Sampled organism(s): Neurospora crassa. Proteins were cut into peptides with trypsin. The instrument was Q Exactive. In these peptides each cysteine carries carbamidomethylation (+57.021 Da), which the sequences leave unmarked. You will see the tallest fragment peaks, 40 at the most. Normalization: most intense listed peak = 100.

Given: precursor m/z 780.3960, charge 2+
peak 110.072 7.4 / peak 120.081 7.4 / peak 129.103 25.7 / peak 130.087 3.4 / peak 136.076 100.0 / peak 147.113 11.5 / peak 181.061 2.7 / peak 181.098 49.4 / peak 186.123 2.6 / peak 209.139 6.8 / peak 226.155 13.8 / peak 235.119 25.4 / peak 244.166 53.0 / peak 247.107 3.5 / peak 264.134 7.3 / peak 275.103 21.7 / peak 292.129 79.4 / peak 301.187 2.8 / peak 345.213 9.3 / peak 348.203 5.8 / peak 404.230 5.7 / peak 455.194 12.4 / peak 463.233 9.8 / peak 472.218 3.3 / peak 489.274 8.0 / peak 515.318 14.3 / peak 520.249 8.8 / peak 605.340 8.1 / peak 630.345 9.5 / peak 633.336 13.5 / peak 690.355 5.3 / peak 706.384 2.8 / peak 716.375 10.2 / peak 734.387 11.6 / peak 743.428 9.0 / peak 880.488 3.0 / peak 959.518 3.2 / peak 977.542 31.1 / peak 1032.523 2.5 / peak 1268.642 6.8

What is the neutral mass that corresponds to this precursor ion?
1558.777 Da, the result of (m/z minus 1.00728) times 2.

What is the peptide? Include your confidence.
  YQYQPHIDGITPK, 99%

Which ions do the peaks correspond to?
imm(Y) = 136.076, b2 = 292.129, y2 = 244.166, y9 = 977.542, y1-H2O = 129.103, int(PH) = 235.119, b2-NH3 = 275.103, y5 = 515.318, y2-H2O = 226.155, int(PHIDGI) = 633.336, b3 = 455.194, y1 = 147.113, int(PHID) = 463.233, y6 = 630.345, y3 = 345.213, y7 = 743.428, int(PHIDG) = 520.249, y9^2 = 489.274, imm(H) = 110.072, a2 = 264.134, int(PHI) = 348.203, y12-NH3^2 = 690.355, y1-NH3 = 130.087, y8 = 880.488

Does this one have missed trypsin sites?
No, none.

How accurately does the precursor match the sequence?
Calculated m/z: 780.3963; error: -0.3 ppm.